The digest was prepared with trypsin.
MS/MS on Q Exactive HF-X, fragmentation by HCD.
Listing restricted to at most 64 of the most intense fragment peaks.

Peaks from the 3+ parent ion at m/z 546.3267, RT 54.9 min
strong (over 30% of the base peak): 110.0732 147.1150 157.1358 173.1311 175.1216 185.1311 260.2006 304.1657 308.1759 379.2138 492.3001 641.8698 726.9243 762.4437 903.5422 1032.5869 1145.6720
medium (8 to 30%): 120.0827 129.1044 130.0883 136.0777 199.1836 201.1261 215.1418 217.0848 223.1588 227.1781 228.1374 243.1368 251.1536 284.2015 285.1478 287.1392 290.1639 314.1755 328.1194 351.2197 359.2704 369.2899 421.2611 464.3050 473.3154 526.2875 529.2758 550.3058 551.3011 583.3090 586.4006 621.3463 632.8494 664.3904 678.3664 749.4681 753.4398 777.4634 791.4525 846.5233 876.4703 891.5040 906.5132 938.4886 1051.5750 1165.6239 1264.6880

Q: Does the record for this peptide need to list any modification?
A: Negative.

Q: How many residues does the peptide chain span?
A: Residues: 15.

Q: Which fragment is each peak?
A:
imm(H) 110.0732
y1-H2O 129.1044
y1-NH3 130.0883
imm(Y) 136.0777
y1 147.1150
a2 157.1358
b2 185.1311
internal LE-CO 215.1418
internal IH-CO 223.1588
internal LN 228.1374
internal LE 243.1368
internal IH 251.1536
y2 260.2006
internal GIH 308.1759
y3 359.2704
internal AGIH 379.2138
internal GIHL 421.2611
a5 464.3050
y4 473.3154
b5 492.3001
b10^2 526.2875
y5 586.4006
y11^2 641.8698
y13^2 726.9243
y6 749.4681
y14-H2O^2 753.4398
y14^2 762.4437
b8 791.4525
y7 846.5233
y8 903.5422
y9 1032.5869
b10 1051.5750
y10 1145.6720

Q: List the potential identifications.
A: IAGIHLEGPYLNVLK
Reliability: 99%
Alternative assignments: nothing close

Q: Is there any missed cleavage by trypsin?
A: No, none.

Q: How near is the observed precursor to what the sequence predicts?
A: Using the theoretical m/z of 546.3189, one obtains an error of +14.3 ppm.

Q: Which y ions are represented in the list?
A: y1, y2, y3, y4, y5, y6, y7, y8, y9, y10, y11, y13 and y14.

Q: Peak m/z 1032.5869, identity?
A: The signal at m/z 1032.5869 is annotated y9: the last 9 residues (EGPYLNVLK), charge 1+.